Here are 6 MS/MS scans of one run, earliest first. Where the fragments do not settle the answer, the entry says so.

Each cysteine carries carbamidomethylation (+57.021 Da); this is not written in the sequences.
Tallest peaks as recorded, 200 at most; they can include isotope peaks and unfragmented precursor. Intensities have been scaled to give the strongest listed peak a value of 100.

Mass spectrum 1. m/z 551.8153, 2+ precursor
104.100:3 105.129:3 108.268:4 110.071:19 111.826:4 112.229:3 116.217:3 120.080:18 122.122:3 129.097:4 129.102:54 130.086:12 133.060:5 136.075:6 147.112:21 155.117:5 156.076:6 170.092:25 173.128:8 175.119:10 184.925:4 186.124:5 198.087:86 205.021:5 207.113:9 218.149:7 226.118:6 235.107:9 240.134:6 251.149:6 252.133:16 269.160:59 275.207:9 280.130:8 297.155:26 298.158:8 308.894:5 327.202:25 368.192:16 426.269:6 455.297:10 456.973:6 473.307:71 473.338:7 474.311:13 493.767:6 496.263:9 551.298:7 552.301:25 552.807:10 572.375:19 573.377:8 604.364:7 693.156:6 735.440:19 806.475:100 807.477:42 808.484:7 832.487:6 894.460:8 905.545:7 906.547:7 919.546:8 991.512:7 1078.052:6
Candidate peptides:
* (+26.02)-NGVAYVPTKK: 85%
Intensity explained: 71%
Taxon: Flavobacterium johnsoniae
Fragment matches:
| m/z | ion |
|---|---|
| 129.10 | y1-H2O+ |
| 130.09 | y1-NH3+ |
| 136.08 | Imm-Y |
| 147.11 | y1+ |
| 170.09 | a2+ |
| 198.09 | b2+ |
| 207.11 | int(AY-CO) |
| 235.11 | int(AY) |
| 269.16 | a3+ |
| 275.21 | y2+ |
| 280.13 | b3-NH3+ |
| 297.16 | b3+ |
| 298.16 | b3+ iso1 |
| 327.20 | int(PTK) |
| 368.19 | b4+ |
| 426.27 | int(VPTK) |
| 455.30 | y4-H2O+ |
| 473.31 | y4+ |
| 474.31 | y4+ iso1 |
| 572.38 | y5+ |
| 573.38 | y5+ iso1 |
| 735.44 | y6+ |
| 806.48 | y7+ |
| 807.48 | y7+ iso1 |
| 808.48 | y7+ iso2 |
| 905.55 | y8+ |
| 906.55 | y8+ iso1 |

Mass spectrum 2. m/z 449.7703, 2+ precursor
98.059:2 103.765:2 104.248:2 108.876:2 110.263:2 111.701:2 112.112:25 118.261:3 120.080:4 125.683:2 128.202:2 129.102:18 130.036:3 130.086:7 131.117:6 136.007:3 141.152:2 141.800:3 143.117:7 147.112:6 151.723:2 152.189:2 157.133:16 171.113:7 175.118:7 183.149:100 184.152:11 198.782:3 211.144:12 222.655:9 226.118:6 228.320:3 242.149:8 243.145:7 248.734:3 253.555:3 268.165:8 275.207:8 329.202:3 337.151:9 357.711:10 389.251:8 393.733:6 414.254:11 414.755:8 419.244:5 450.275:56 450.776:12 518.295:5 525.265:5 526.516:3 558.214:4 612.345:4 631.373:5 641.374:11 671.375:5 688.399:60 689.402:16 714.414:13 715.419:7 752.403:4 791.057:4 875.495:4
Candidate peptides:
* (+26.02)-ALGLENKK: 65%
Fragment matches:
| m/z | ion |
|---|---|
| 98.06 | b1+ |
| 129.10 | y1-H2O+ |
| 130.09 | y1-NH3+ |
| 143.12 | int(LG-CO) |
| 147.11 | y1+ |
| 171.11 | int(LG) |
| 183.15 | a2+ |
| 184.15 | a2+ iso1 |
| 211.14 | b2+ |
| 243.15 | int(NK) |
| 268.17 | b3+ |
| 275.21 | y2+ |
| 389.25 | y3+ |
| 518.30 | y4+ |
| 631.37 | y5+ |
| 671.38 | y6-NH3+ |
| 688.40 | y6+ |
| 689.40 | y6+ iso1 |

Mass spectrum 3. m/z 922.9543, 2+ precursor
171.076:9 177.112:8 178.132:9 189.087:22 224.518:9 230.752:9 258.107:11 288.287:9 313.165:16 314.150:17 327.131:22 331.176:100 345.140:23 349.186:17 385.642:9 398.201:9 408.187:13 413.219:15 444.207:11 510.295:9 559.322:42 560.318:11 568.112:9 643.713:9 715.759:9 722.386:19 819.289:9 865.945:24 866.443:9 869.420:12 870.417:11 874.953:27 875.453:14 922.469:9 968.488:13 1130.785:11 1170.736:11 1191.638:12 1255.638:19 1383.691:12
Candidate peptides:
* STSSVQSSLVM(+15.99)YPIW(+15.99)K: 75%
Fragment matches:
| m/z | ion |
|---|---|
| 171.08 | b2-H2O+ |
| 189.09 | b2+ |
| 258.11 | b3-H2O+ |
| 331.18 | y2-H2O+ |
| 345.14 | b4-H2O+ |
| 349.19 | y2+ |
| 413.22 | int(PIW(+15.99)) |
| 444.21 | b5-H2O+ |
| 559.32 | y4+ |
| 722.39 | y5+ |
| 869.42 | y6+ |
| 870.42 | y6+ iso1 |
| 968.49 | y7+ |
| 1191.64 | y10-CH4SO+ |
| 1255.64 | y10+ |
| 1383.69 | y11+ |

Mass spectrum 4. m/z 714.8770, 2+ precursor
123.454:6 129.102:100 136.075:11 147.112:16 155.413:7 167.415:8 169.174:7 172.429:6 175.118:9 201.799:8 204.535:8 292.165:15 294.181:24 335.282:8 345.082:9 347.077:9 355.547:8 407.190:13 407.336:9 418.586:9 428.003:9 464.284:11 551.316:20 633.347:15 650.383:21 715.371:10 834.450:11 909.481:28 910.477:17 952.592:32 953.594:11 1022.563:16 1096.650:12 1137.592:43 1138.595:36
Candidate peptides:
* YKDIGW(+15.99)VSGIFK: 75%
Fragment matches:
| m/z | ion |
|---|---|
| 129.10 | y1-H2O+ |
| 136.08 | Imm-Y |
| 147.11 | y1+ |
| 292.17 | b2+ |
| 294.18 | y2+ |
| 407.19 | b3+ |
| 464.28 | y4+ |
| 551.32 | y5+ |
| 633.35 | y11++ |
| 650.38 | y6+ |
| 834.45 | y7-H2O+ |
| 909.48 | y8+ |
| 910.48 | y8+ iso1 |
| 1022.56 | y9+ |
| 1137.59 | y10+ |
| 1138.60 | y10+ iso1 |

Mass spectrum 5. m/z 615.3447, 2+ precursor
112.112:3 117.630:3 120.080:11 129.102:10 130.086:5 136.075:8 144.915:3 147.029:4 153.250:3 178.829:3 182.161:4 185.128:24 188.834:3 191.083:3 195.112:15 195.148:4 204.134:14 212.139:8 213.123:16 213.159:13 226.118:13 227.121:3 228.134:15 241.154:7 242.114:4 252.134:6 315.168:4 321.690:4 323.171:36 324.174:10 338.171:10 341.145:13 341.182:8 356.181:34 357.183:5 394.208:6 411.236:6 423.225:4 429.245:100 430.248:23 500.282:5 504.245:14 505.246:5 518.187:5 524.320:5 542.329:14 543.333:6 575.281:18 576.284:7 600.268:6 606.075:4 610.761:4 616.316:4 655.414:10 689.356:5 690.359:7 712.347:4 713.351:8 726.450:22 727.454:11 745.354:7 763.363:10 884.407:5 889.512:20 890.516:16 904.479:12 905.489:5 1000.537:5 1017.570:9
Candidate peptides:
* (+26.02)-VSQYALLPQGK: 90%
Intensity explained: 63%
Taxon: Flavobacterium johnsoniae
Fragment matches:
| m/z | ion |
|---|---|
| 129.10 | y1-H2O+ |
| 130.09 | y1-NH3+ |
| 136.08 | Imm-Y |
| 185.13 | a2+ |
| 195.11 | b2-H2O+ |
| 204.13 | y2+ |
| 213.12 | b2+ |
| 226.12 | int(PQ) |
| 227.12 | int(PQ) iso1 |
| 315.17 | y3-NH3+ |
| 323.17 | b3-H2O+ |
| 324.17 | b3-H2O+ iso1 |
| 341.18 | b3+ |
| 411.24 | y4-H2O+ |
| 429.25 | y4+ |
| 430.25 | y4+ iso1 |
| 504.25 | b4+ |
| 505.25 | b4+ iso1 |
| 542.33 | y5+ |
| 543.33 | y5+ iso1 |
| 575.28 | b5+ |
| 576.28 | b5+ iso1 |
| 655.41 | y6+ |
| 726.45 | y7+ |
| 727.45 | y7+ iso1 |
| 889.51 | y8+ |
| 890.52 | y8+ iso1 |
| 1000.54 | y9-NH3+ |
| 1017.57 | y9+ |

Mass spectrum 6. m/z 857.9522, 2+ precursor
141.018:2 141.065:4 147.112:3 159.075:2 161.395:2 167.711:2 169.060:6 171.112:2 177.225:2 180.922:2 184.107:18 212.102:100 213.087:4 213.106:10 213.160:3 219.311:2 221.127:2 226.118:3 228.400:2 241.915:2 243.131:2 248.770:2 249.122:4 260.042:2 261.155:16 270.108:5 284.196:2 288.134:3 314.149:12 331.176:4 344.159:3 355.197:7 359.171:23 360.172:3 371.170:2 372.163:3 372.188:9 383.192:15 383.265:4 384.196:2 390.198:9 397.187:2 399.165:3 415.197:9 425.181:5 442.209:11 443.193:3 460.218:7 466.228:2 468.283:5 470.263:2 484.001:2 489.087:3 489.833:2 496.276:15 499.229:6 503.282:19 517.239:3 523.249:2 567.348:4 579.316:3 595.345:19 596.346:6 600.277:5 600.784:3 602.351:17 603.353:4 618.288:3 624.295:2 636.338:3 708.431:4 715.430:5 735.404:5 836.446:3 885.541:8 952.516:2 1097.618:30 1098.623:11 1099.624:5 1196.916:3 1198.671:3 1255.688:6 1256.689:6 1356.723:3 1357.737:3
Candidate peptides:
* (+26.02)-ANFTGTPDGLIVIENK: 85%
Intensity explained: 77%
Taxon: Flavobacterium johnsoniae
Fragment matches:
| m/z | ion |
|---|---|
| 141.07 | int(TG-H2O) |
| 147.11 | y1+ |
| 159.08 | int(TG) |
| 171.11 | int(GL) |
| 184.11 | a2+ |
| 212.10 | b2+ |
| 213.09 | int(PD) |
| 213.11 | b2+ iso1 |
| 213.16 | int(IV) |
| 221.13 | int(FT-CO) |
| 249.12 | int(FT) |
| 261.16 | y2+ |
| 270.11 | int(PDG) |
| 284.20 | int(GLI) |
| 331.18 | a3+ |
| 359.17 | b3+ |
| 360.17 | b3+ iso1 |
| 372.19 | y3-H2O+ |
| 383.19 | int(PDGL) |
| 383.27 | int(GLIV) |
| 384.20 | int(PDGL) iso1 |
| 390.20 | y3+ |
| 442.21 | b4-H2O+ |
| 443.19 | b4-NH3+ |
| 460.22 | b4+ |
| 496.28 | int(PDGLI) |
| 499.23 | b5-H2O+ |
| 503.28 | y4+ |
| 517.24 | b5+ |
| 595.35 | int(PDGLIV) |
| 596.35 | int(PDGLIV) iso1 |
| 600.28 | b6-H2O+ |
| 602.35 | y5+ |
| 603.35 | y5+ iso1 |
| 618.29 | b6+ |
| 715.43 | y6+ |
| 885.54 | y8+ |
| 1097.62 | y10+ |
| 1098.62 | y10+ iso1 |
| 1099.62 | y10+ iso2 |
| 1198.67 | y11+ |
| 1255.69 | y12+ |
| 1256.69 | y12+ iso1 |
| 1356.72 | y13+ |
| 1357.74 | y13+ iso1 |

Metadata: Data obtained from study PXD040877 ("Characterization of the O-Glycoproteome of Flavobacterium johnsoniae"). organism=Flavobacterium johnsoniae UW101. Recorded for this sample: strain: UW101; extract: SDS-PAGE gel bands, trypsin digest. The digestion used trypsin. Spectra were acquired on Orbitrap Fusion Lumos.